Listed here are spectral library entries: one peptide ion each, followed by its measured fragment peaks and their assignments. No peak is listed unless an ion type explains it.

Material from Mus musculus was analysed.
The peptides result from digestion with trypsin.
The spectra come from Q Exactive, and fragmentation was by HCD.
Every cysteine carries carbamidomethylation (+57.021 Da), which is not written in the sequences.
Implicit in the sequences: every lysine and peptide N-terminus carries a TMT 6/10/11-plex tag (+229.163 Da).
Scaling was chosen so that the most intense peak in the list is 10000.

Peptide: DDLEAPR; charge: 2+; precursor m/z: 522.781
(102.0554 1177) imm E;
(112.0874 2038) imm R-NH3;
(158.0927 2967) y(1)-NH3;
(169.0972 425) internal AP;
(175.1192 7790) y(1);
(230.1704 3073) intact tag;
(255.1453 6713) y(2)-NH3;
(272.1720 2517) y(2);
(326.1821 1306) y(3)-NH3;
(343.2090 7311) y(3);
(345.1971 2509) b(1);
(460.2242 10000) b(2);
(573.3087 4488) b(3);
(585.3359 6765) y(5);
(674.3558 2894) a(4);
(700.3623 2300) y(6);
(702.3508 8924) b(4);
(773.3870 3021) b(5)
ID confidence: 99%

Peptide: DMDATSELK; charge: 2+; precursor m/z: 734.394
(230.1704 10000) intact tag;
(345.1974 6978) b(1);
(376.2758 5630) y(1);
(448.2426 1109) a(2);
(476.2385 1598) b(2);
(489.3608 3728) y(2);
(591.2648 9780) b(3);
(618.4004 958) y(3);
(662.3010 1420) b(4);
(705.4355 1637) y(4);
(725.3883 231) prec-H2O 2+;
(745.3365 467) b(5)-H2O;
(763.3494 1360) b(5);
(806.4810 956) y(5);
(832.3721 632) b(6)-H2O;
(850.3832 767) b(6);
(859.5108 535) y(6)-H2O;
(877.5202 2952) y(6);
(951.4303 613) a(7);
(961.4153 875) b(7)-H2O;
(979.4250 2057) b(7);
(992.5437 892) y(7);
(1092.5100 1127) b(8);
(1123.5879 824) y(8)
ID confidence: 99%

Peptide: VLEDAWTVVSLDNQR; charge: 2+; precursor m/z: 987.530
(112.0872 231) imm R-NH3;
(158.0924 450) y(1)-NH3;
(159.0914 464) imm W;
(173.1284 432) internal TV-CO;
(175.1190 2517) y(1);
(201.1235 523) internal TV;
(230.1702 10000) intact tag;
(243.1093 306) internal NQ;
(286.1508 298) y(2)-NH3;
(301.2436 3518) a(1);
(303.1770 450) y(2);
(329.2385 4658) b(1);
(400.1942 841) y(3)-NH3;
(414.3282 473) a(2);
(417.2205 4519) y(3);
(442.3227 1818) b(2);
(515.2212 242) y(4)-NH3;
(532.2473 331) y(4);
(543.3711 348) a(3);
(571.3657 1382) b(3);
(686.3921 4810) b(4);
(732.3645 665) y(6);
(757.4300 1594) b(5);
(831.4290 623) y(7);
(915.5159 533) a(6);
(930.4985 394) y(8);
(943.5053 724) b(6);
(1026.5435 712) b(7)-H2O;
(1031.5458 532) y(9);
(1044.5549 659) b(7);
(1125.6099 279) b(8)-H2O;
(1217.6304 393) y(10);
(1288.6669 1082) y(11);
(1645.8101 362) y(14);
(1646.8229 468) y(14) M+1
ID confidence: 99%

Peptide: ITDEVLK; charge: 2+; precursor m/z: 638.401
(102.0556 428) imm E;
(217.0821 257) internal TD;
(230.1705 10000) intact tag;
(315.2598 2173) a(1);
(343.2546 1848) b(1);
(346.1237 280) internal TDE;
(376.2762 3181) y(1);
(444.3029 599) b(2);
(489.3606 1836) y(2);
(559.3297 3115) b(3);
(588.4293 941) y(3);
(629.3941 191) prec-H2O 2+;
(660.3795 333) a(4);
(688.3723 2198) b(4);
(699.4623 378) y(4)-H2O;
(717.4714 1440) y(4);
(759.4449 316) a(5);
(787.4432 1346) b(5);
(832.4979 403) y(5);
(900.5269 516) b(6);
(933.5474 1421) y(6)
ID confidence: 99%